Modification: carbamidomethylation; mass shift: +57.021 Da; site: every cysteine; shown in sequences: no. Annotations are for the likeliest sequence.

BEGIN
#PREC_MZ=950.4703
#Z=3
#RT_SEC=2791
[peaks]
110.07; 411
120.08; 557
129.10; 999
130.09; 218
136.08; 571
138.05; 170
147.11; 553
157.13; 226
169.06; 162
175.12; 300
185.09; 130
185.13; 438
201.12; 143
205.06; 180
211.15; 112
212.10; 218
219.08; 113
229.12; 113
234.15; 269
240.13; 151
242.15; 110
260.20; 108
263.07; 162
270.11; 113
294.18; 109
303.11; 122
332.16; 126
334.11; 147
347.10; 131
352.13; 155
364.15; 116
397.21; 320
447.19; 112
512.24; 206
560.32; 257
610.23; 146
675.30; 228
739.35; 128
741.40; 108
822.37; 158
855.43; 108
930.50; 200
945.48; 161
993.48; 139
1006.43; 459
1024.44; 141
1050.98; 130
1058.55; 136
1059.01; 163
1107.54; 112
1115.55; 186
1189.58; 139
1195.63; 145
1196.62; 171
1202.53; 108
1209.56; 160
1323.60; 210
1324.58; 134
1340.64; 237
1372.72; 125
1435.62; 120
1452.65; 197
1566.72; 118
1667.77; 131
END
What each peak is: 147.11 [y(1)]; 260.20 [y(2)]; 1340.64 [y(11)]; 739.35 [y(12)++]; 201.12 [b(2)]; 1372.72 [b(12)]; 855.43 [b(15)++]; 1115.55 [b(19)++]; 129.10 [y(1)-H2O]; 130.09 [y(1)-NH3]; 364.15 [int. AEY]; 110.07 [immonium H]; 136.08 [immonium Y]
Top hit: LSQLTGLRM(ox)DQLHAEYDELMQTIK [high, 90%]
PTMs: oxidation on M9; Formula: C122H201N33O41S2; Monoisotopic mass: 2848.4099 Da; Backbone bonds with an ion: 7 of 23

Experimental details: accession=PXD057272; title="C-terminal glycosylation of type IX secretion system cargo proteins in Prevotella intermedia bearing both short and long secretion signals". Origin (species): Prevotella intermedia ATCC 25611 = DSM 20706. Sample details: strain: ATCC 25611; medium: brain-heart infusion and tryptic soy broth with hemin, vitamin K and cysteine; time: 24 h growth. The enzyme used for digestion was trypsin. The experiment used Orbitrap Fusion Lumos as its mass spectrometer.